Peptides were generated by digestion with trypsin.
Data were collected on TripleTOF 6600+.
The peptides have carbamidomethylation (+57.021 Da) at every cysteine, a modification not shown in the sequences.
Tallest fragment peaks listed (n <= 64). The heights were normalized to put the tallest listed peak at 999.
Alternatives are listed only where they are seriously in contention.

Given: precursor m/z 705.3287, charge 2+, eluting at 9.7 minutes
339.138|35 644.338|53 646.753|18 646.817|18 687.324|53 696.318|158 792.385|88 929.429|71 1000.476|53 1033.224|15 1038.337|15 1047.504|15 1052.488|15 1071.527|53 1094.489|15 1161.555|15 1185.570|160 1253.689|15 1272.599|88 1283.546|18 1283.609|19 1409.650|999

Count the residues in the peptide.
13 residues.

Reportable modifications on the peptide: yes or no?
No.

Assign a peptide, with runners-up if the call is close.
HSNAAHNMLAGMR
Assignment confidence: 99%

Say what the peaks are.
precursor = 1409.650 | y11 = 1185.570 | precursor-H2O^2 = 696.318 | y7 = 792.385 | y12 = 1272.599 | y8 = 929.429 | y9 = 1000.476 | y10 = 1071.527 | b3 = 339.138

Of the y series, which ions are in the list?
y7, y8, y9, y10, y11 and y12.

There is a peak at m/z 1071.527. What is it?
The identity of the m/z 1071.527 peak is y10: the last 10 residues (AAHNMLAGMR), charge 1+.

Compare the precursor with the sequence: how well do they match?
Calculated m/z: 705.3299; error: -1.7 ppm.